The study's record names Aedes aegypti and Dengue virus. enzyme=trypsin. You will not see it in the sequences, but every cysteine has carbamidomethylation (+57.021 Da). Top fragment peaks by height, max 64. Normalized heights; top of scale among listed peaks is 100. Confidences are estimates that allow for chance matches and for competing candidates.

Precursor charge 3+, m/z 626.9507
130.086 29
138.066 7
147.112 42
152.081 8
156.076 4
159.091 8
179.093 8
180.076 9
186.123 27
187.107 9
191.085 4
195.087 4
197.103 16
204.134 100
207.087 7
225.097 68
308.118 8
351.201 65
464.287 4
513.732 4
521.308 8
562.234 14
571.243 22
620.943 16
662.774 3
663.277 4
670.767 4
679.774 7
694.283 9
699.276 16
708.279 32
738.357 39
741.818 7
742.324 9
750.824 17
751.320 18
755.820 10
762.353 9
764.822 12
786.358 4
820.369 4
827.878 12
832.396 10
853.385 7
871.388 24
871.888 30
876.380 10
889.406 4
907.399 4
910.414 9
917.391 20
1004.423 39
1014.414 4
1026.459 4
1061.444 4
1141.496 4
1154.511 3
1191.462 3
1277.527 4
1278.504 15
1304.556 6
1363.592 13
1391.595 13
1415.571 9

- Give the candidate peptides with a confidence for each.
  HSMVDRGWGN[Deamidated]GCGLFGK 0.99

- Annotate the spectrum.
  147.112: y1
204.134: y2
351.201: y3
464.287: y4
521.308: y5
738.357: y7
853.385: y8
910.414: y9
762.353: y14²⁺
827.878: y15²⁺
871.388: y16²⁺
225.097: b2
1026.459: b9
513.732: b9²⁺
1141.496: b10
571.243: b10²⁺
679.774: b12²⁺
1415.571: b13
708.279: b13²⁺
764.822: b14²⁺
130.086: y1-NH3
186.123: y2-H2O
187.107: y2-NH3
207.087: b2-H2O
562.234: b10-H2O²⁺
670.767: b12-H2O²⁺
699.276: b13-H2O²⁺
755.820: b14-H2O²⁺
197.103: a2
620.943: precursor-H2O³⁺
159.091: Imm-W
871.888: y16²⁺ isotope